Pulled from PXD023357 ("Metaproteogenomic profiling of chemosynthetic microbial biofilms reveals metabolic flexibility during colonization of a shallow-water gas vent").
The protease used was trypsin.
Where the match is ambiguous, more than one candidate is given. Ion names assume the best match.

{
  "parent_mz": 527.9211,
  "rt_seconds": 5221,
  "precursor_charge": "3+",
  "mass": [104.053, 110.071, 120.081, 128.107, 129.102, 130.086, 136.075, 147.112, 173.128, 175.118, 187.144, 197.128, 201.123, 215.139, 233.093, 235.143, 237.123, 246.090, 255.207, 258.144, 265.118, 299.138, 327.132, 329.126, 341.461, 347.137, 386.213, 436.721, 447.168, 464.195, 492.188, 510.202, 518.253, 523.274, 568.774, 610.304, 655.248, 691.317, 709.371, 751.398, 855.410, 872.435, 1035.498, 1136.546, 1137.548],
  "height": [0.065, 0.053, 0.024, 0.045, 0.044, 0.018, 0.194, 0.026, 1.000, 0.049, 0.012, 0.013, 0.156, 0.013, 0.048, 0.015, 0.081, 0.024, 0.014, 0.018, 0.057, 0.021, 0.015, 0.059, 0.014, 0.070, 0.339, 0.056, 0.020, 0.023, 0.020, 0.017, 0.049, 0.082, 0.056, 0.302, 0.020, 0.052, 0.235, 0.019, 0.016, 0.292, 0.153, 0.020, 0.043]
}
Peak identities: 175.118 y1 | 386.213 y4 | 523.274 y5 | 610.304 y6 | 709.371 y7 | 872.435 y8 | 436.721 y8^2 | 1035.498 y9 | 518.253 y9^2 | 1136.546 y10 | 568.774 y10^2 | 691.317 y13^2 | 201.123 b2 | 258.144 b3 | 855.410 y8-NH3 | 173.128 a2 | 233.093 int(MT) | 237.123 int(TY-CO) | 246.090 int(GGM) | 265.118 int(TY) | 299.138 int(YY-CO) | 327.132 int(YY) | 347.137 int(GGMT) | 104.053 immonium M | 110.071 immonium H | 136.075 immonium Y
Ranked matches:
- SIGGMTYYVSHPGGR [0.99]
PTMs: none | Calculated mass: 1580.7406 Da | Precursor mass error: +0.6 ppm | Matched intensity: 88% | Bond coverage: 10 of 14 | Measured neutral mass: 1580.741 Da